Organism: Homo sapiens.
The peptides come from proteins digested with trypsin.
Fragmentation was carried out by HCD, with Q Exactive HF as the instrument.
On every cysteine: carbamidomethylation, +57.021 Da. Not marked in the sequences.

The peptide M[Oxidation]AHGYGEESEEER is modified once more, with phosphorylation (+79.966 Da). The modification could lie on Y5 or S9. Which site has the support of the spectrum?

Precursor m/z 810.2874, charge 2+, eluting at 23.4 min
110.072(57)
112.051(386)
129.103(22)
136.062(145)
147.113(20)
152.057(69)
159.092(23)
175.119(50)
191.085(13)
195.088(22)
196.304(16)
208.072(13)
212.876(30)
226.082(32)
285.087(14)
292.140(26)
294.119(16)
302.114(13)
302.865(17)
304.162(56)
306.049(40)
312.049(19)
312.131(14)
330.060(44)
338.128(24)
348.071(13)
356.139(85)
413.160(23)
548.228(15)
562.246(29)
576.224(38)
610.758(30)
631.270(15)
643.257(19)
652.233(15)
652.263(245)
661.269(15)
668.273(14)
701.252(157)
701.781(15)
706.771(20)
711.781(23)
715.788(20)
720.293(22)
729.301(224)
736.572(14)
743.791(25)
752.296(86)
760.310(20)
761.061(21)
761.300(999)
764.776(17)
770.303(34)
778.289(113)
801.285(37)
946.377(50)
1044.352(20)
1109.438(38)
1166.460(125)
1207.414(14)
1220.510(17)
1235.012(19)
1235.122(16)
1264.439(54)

Checked against b5 at 576.224 and y8 at 1044.352: S9 fits, no fit for Y5. M[Oxidation]AHGYGEES[Phospho]EEER, with S9 as the site.

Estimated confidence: secure
Explained peaks: 175.119: y1; 304.162: y2; 562.246: y4; 1044.352: y8; 1207.414: y9; 1264.439: y10; 701.252: y11^2; 356.139: b3; 413.160: b4; 576.224: b5; 631.270: y5-H3PO4; 760.310: y6-H3PO4; 946.377: y8-H3PO4; 1109.438: y9-H3PO4; 1166.460: y10-H3PO4; 652.263: y11-H3PO4^2; 292.140: b3-CH4SO; 338.128: b3-H2O; 191.085: a2; 548.228: a5; 761.300: parent-H3PO4^2; 778.289: parent-CH4SO^2; 801.285: parent-H2O^2; 195.088: int HG; 110.072: imm. H